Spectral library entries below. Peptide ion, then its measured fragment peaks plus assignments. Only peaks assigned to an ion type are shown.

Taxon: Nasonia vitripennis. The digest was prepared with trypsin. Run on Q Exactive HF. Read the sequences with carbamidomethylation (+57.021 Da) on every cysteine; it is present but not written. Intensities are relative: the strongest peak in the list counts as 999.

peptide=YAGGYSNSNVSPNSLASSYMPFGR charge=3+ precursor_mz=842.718
175.118	61 (y1)
207.112	109 (a2)
212.102	197 (PN internal)
235.107	65 (b2)
281.123	292 (SPN-18 internal)
299.134	236 (SPN internal)
349.148	61 (b4)
386.166	81 (SPNS internal)
459.235	90 (y4-17)
476.260	775 (y4)
570.286	70 (PNSLAS internal)
607.301	441 (y5)
713.840	81 (y13(2+))
770.365	471 (y6)
857.395	408 (y7)
944.427	999 (y8)
995.426	73 (b10-18)
996.407	135 (b10-17)
1013.428	263 (b10)
1015.463	973 (y9)
1082.448	155 (b11-18)
1100.459	290 (b11)
1128.546	151 (y10)
1215.582	111 (y11)
1380.575	121 (b14-18)
1426.676	133 (y13)
Match confidence: 99%